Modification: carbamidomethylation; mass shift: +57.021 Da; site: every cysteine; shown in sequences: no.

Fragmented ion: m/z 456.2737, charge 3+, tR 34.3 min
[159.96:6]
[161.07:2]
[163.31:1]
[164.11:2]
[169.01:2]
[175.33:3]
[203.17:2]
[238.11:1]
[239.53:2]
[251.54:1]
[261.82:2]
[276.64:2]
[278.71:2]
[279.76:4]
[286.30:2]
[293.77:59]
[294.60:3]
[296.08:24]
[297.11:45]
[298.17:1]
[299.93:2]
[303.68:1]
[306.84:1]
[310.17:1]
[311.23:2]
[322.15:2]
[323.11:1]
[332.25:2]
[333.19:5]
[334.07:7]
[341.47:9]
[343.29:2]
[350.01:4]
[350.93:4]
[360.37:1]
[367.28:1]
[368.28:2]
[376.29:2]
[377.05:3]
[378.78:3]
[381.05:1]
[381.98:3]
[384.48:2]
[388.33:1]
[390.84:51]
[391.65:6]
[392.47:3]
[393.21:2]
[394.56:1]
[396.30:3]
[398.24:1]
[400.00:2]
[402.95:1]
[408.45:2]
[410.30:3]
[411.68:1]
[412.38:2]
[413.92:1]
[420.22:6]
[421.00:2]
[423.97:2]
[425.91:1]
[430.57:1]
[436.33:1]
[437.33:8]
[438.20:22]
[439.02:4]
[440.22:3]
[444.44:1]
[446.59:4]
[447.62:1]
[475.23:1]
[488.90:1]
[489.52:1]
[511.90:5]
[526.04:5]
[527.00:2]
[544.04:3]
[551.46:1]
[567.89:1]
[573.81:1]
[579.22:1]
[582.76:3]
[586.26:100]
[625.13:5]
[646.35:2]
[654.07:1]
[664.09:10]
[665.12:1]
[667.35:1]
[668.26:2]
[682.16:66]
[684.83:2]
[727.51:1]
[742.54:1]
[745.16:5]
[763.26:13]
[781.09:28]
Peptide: TTLPVIGVPVQSR
Posterior probability: 0.99
Chemical formula: C61H107N17O18 | Intensity explained: 55% | Cleavages seen: 4 of 12 | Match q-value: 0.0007 | Protein match: N5-carboxyaminoimidazole ribonucleotide mutase (purE, A0A2T5IIJ6) | Location: 79-91 | Protein's organism: Trichococcus patagoniensis | Precursor neutral mass: 1365.799 Da | Residues the ladder does not order: L3-I6, P9-R13
Peak assignments: 586.26 y5 | 293.77 y5^2 | 582.76 y11^2 | 625.13 b6 | 682.16 b7 | 341.47 b7^2 | 781.09 b8 | 390.84 b8^2 | 664.09 b7-H2O | 763.26 b8-H2O | 665.12 b7-H2O 13C

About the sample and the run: The specimen is from Trichococcus patagoniensis. Protease: trypsin. Instrument and fragmentation method: LTQ Orbitrap, CID. Fragment masses are of low resolution, good to about 0.5 m/z.